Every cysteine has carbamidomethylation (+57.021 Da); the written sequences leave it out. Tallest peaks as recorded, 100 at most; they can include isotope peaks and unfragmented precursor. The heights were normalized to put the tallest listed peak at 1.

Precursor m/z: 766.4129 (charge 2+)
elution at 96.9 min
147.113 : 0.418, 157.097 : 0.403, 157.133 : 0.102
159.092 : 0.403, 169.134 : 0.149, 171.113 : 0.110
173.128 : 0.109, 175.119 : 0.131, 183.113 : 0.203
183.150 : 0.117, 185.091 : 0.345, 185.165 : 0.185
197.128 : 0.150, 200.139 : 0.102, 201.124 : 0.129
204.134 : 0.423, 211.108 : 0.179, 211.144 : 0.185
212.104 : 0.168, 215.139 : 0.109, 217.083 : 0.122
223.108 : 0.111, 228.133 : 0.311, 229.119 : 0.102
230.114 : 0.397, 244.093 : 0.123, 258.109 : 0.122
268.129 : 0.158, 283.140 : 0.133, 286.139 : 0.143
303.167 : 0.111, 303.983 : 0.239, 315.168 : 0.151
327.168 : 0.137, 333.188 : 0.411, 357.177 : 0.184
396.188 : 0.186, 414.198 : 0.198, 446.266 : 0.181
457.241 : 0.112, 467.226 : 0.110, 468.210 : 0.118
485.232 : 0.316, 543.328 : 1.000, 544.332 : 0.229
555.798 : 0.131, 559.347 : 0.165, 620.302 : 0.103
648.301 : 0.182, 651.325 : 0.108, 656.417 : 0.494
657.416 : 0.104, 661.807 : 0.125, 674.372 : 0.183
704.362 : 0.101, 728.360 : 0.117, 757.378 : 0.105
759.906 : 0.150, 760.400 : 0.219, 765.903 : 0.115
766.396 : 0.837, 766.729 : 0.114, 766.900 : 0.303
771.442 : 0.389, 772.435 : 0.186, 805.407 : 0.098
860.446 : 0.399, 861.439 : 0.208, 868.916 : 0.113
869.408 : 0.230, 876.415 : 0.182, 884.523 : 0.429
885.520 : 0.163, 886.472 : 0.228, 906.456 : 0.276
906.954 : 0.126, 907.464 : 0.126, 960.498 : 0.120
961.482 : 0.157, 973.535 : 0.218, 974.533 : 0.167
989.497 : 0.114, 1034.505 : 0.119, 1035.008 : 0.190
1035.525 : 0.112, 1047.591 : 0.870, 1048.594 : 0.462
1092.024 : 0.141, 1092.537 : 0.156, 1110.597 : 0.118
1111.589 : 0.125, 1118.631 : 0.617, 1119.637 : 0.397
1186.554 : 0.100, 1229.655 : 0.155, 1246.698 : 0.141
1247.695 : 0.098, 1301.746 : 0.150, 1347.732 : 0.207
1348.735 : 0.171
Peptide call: SPTQAYIDLPLWK [99%]
Modified residues: none
Molecular formula: C73H110N16O20
Precursor mass error: +2.0 ppm
Explained intensity: 52%
Cleavages seen: 10 of 12
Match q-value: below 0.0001
Protein: Mitogen-activated protein kinase kinase kinase (MAP3K21, E1BFV2)
Position in protein: 669-681
Organism: Bos taurus
Measured neutral mass: 1530.811 Da
Matched peaks: 543.33 y4, 1047.59 y8, 1118.63 y9, 656.42 y5, 1048.59 y8 isotope, 884.52 y7, 147.11 y1, 333.19 y2, 159.09 immonium W, 157.10 a2, 230.11 int TQ, 1119.64 y9 isotope, 771.44 y6, 185.09 b2, 485.23 b5, 544.33 y4 isotope, 1347.73 y11, 414.20 b4, 396.19 b4-H2O, 211.14 int LP, 674.37 y11 2+, 876.42 b8, 648.30 b6, 1348.74 y11 isotope, 212.10 int TQ-H2O, 885.52 y7 isotope, 268.13 b3-H2O, 1229.66 y10-NH3, 286.14 b3, 1246.70 y10, 327.17 int PTQ, 201.12 int ID-CO, 468.21 b5-NH3, 183.15 int LP-CO, 989.50 b9, 457.24 a5, 467.23 b5-H2O, 657.42 y5 isotope, 620.30 a6, 229.12 int ID, 1247.70 y10 isotope

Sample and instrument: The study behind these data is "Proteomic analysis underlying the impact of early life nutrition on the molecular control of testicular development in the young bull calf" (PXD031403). The analysed material came from Bos taurus. Conditions of this sample: material: testes parenchyma. The proteins had been digested by trypsin. Instrument = Q Exactive; fragmentation = HCD.